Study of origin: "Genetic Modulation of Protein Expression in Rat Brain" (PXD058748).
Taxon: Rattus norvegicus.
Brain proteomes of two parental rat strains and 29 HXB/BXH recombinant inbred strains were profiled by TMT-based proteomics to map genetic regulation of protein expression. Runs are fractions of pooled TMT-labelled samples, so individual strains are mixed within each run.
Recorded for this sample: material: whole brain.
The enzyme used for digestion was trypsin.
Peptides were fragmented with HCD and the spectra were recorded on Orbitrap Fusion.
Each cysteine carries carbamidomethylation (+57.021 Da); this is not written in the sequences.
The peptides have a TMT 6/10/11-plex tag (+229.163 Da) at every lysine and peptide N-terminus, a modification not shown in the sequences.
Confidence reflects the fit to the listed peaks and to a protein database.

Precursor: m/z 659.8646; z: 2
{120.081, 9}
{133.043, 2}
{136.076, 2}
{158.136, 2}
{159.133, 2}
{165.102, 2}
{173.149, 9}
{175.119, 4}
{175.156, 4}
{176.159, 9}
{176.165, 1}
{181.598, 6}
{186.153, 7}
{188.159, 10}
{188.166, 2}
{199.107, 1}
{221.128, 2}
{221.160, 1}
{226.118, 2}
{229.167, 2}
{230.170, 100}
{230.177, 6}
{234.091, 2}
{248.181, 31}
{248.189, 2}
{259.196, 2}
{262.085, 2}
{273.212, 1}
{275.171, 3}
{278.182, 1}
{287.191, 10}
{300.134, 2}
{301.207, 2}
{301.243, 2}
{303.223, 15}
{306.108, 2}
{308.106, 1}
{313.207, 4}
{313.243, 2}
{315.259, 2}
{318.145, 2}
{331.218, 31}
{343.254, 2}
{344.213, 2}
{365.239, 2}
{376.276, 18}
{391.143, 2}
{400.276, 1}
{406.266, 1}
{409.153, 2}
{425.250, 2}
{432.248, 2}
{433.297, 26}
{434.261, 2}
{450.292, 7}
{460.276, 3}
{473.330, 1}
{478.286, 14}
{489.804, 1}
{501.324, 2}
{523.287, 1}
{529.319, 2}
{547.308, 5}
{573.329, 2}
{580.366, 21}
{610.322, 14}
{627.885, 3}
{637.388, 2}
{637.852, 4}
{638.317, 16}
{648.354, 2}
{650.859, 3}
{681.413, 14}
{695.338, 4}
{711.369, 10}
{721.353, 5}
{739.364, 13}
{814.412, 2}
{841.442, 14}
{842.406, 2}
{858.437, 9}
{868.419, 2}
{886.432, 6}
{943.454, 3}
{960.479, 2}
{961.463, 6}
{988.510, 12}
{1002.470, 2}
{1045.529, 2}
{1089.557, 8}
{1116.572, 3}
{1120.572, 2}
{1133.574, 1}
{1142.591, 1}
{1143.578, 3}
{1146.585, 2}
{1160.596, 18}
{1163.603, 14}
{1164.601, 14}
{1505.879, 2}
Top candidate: TFCTFGK
Probability correct: 99%
Modified residues: only the fixed ones; Matched intensity: 57%; Cleavages seen: 6 of 6; Measured neutral mass: 1317.715 Da; Order not fixed by the main ion series: none
Interpreted peaks: 230.170 -> intact tag; 331.218 -> b1; 433.297 -> y2; 580.366 -> y3; 376.276 -> y1; 638.317 -> b3; 303.223 -> a1; 478.286 -> b2; 681.413 -> y4; 841.442 -> y5; 610.322 -> a3; 739.364 -> b4; 988.510 -> y6; 711.369 -> a4; 858.437 -> a5; 120.081 -> immonium F; 450.292 -> a2; 886.432 -> b5; 721.353 -> b4-H2O; 943.454 -> b6; 650.859 -> precursor-H2O++; 460.276 -> b2-H2O; 391.143 -> int(FCT-H2O); 409.153 -> int(FCT); 133.043 -> immonium C(cam); 868.419 -> b5-H2O